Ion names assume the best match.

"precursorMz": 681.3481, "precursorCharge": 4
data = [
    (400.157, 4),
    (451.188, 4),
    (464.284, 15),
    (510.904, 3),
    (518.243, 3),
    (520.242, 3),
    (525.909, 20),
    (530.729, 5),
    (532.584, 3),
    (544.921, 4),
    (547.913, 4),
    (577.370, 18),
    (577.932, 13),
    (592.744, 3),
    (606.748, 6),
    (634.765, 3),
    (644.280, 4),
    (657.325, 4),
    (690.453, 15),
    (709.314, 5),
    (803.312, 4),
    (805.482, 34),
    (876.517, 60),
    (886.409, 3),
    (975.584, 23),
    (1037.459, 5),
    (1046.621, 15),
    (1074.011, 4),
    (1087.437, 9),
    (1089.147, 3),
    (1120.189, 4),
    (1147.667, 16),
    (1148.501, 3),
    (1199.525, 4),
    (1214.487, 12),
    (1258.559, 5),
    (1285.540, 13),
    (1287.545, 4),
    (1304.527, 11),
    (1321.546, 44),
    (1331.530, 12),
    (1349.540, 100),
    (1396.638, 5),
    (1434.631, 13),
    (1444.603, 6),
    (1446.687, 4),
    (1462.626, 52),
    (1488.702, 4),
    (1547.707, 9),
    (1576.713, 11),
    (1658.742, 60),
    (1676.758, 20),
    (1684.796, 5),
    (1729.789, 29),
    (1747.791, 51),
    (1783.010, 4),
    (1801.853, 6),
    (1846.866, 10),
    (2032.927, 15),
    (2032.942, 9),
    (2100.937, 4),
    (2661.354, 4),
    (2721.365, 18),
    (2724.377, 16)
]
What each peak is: 464.28 y4, 577.37 y5 +L, 690.45 y6 +L, 805.48 y7 +D, 876.52 y8 +A, 975.58 y9 +V, 1046.62 y10 +A, 1147.67 y11 +T, 1783.01 y17, 400.16 b3 +FDH, 803.31 b6 +M(+15.99)QQ, 606.75 b10^2, 1349.54 b11 +H, 1462.63 b12 +L, 525.91 b13^3 +I, 1676.76 b14 +T, 1747.79 b15 +A, 1846.87 b16 +V, 2032.93 b18 +AD, 1285.54 b11-CH4SO, 1331.53 b11-H2O, 1444.60 b12-H2O, 1658.74 b14-H2O, 1729.79 b15-H2O, 1321.55 a11, 1434.63 a12
Match: FDHM(+15.99)QQHSGQHLITAVADLLFGLK (confidence 99%)
Modified residues: oxidation on M4
Precursor error: -2.4 ppm
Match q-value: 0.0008
Precursor neutral mass: 2721.363 Da
Order not fixed by the main ion series: F1-H3, M4-Q6, S8-Q10, F21-K24

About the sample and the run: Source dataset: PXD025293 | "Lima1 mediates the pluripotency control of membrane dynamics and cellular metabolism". Sample species: Mus musculus. Experimental condition: treatment: proximity-dependent biotinylation of Lima1 interactors; extract: anti-biotin antibody enrichment of biotinylated peptides. Proteolysis: trypsin. Instrument for these spectra: timsTOF Pro. Note that fragments of known charge are reported as if singly charged.